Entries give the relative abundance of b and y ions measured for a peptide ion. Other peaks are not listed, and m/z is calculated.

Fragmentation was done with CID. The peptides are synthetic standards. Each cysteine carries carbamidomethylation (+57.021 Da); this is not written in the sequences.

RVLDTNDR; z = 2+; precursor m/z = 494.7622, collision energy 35
175.119 -> 27 (y1+)
256.177 -> 2 (b2+)
290.146 -> 2 (y2+)
369.261 -> 8 (b3+)
404.189 -> 2 (y3+)
416.712 -> 2 (y7++)
484.288 -> 100 (b4+)
505.237 -> 86 (y4+)
585.336 -> 4 (b5+)
620.263 -> 4 (y5+)
699.378 -> 6 (b6+)
733.348 -> 6 (y6+)
814.405 -> 51 (b7+)
832.416 -> 13 (y7+)

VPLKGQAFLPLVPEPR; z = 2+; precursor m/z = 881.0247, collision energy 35
272.172 -> 16 (y2+)
310.213 -> 3 (b3+)
438.307 -> 9 (b4+)
477.792 -> 2 (b9++)
495.329 -> 4 (b5+)
498.267 -> 45 (y4+)
597.336 -> 9 (y5+)
623.388 -> 9 (b6+)
694.425 -> 15 (b7+)
710.420 -> 3 (y6+)
726.422 -> 41 (y13++)
745.443 -> 1 (b14++)
782.964 -> 10 (y14++)
807.472 -> 100 (y7+)
831.490 -> 27 (y15++)
841.493 -> 16 (b8+)
920.556 -> 27 (y8+)
954.577 -> 58 (b9+)
1051.630 -> 2 (b10+)
1067.625 -> 40 (y9+)
1138.662 -> 27 (y10+)
1164.714 -> 11 (b11+)
1263.782 -> 39 (b12+)
1266.720 -> 11 (y11+)
1323.742 -> 54 (y12+)
1451.837 -> 3 (y13+)
1489.878 -> 14 (b14+)
1564.921 -> 3 (y14+)
1586.930 -> 3 (b15+)

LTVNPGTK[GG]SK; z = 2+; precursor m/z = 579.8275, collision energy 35
215.139 -> 10 (b2+)
234.145 -> 1 (y2+)
314.207 -> 19 (b3+)
366.206 -> 12 (y6++)
423.227 -> 10 (y7++)
428.250 -> 25 (b4+)
463.259 -> 2 (b8++)
472.762 -> 22 (y8++)
476.283 -> 6 (y3+)
506.775 -> 2 (b9++)
523.285 -> 63 (y9++)
525.303 -> 5 (b5+)
634.352 -> 6 (y5+)
731.405 -> 100 (y6+)
845.448 -> 43 (y7+)
925.510 -> 4 (b8+)
944.516 -> 11 (y8+)
1012.542 -> 6 (b9+)
1045.564 -> 3 (y9+)